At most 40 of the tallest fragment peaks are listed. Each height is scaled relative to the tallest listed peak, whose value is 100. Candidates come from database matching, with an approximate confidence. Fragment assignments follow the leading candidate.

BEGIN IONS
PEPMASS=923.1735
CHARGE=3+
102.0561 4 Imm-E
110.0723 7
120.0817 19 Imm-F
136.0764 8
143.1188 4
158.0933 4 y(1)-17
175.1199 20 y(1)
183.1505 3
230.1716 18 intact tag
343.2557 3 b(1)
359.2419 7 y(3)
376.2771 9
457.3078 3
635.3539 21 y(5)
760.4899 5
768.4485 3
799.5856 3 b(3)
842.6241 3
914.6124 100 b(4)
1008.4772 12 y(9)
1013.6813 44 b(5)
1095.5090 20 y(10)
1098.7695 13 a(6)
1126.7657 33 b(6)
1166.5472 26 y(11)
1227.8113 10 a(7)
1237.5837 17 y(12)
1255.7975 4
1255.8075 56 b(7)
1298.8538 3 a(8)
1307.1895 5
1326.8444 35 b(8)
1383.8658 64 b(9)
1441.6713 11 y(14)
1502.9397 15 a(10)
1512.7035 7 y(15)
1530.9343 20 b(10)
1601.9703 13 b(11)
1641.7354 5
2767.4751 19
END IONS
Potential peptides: {"(tmt)-LK(tmt)VDVIEAGFAASSNGDFEAIR": 0.99}
Mods: a TMT 6/10/11-plex tag on the N-terminus and a TMT 6/10/11-plex tag on K2; Elemental formula: C118[13C]8H201N29[15N]2O38; Calculated mass: 2766.4958 Da; Explained intensity: 89%; Bond coverage: 15 of 21; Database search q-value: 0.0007; Source protein: 2-isopropylmalate synthase (leuA, Q0KCT8); Position in protein: 38-59; Taxon: Cupriavidus necator; Precursor neutral mass: 2766.499 Da; Stretches of unproven order: K2-V3, S14-D17, F18-E19, A20-I21

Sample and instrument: Source species: Cupriavidus necator H16. Conditions of this sample: strain: H16; material: cells. The protease here was trypsin. Instrument | Q Exactive. Fragment m/z values are singly charged equivalents where a charge could be assigned, and as recorded otherwise.